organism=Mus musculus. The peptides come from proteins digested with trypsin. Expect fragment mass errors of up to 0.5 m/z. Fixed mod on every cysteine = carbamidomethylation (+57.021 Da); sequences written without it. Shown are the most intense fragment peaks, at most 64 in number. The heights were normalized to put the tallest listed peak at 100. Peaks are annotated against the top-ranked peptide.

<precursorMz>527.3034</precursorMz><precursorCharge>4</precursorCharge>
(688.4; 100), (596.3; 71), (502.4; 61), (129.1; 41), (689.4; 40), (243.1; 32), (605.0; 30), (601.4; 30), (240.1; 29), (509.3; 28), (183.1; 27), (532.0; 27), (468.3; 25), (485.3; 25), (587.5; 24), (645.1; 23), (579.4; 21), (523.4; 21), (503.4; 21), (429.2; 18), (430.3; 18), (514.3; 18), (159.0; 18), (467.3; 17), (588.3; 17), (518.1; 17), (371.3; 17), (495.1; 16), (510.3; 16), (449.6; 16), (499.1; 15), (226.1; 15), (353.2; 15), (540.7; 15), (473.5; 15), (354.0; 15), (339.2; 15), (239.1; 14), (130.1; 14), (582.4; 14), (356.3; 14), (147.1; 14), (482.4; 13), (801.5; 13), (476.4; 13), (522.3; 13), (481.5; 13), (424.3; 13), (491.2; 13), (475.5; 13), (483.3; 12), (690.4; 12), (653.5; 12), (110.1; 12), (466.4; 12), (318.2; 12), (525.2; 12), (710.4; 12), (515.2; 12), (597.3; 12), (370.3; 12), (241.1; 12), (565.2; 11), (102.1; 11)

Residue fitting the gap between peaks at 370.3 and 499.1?
It works out to 128.8, which fits glutamate (E) (residue mass 129.0).

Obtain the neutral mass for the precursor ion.
Multiplying (m/z − 1.00728) by 4 gives a neutral mass of 2105.184 Da.

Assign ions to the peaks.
{"129.1": "y1-H2O or b2^2+", "147.1": "y1", "239.1": "b2-H2O", "240.1": "b2-NH3", "370.3": "b3", "371.3": "b6^2+ or y3-NH3", "476.4": "b8^2+", "485.3": "y4-NH3", "499.1": "b4", "502.4": "y4", "503.4": "y4 13C", "514.3": "y9^2+", "540.7": "b9^2+", "601.4": "y5", "605.0": "b10^2+", "653.5": "b11^2+", "688.4": "y6", "689.4": "y6 13C", "801.5": "y7"}

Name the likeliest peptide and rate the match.
QKIENKPLQEPLSVNQIK
Probability correct: 99%

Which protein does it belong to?
Zinc finger E-box-binding homeobox 1 (Zeb1, Q64318), residues 310 to 327.

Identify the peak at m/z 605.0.
m/z 605.0 is due to b10^2+, that is, the first 10 residues (QKIENKPLQE), charge 2+.

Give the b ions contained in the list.
b3, b4, b8, b9, b10 and b11.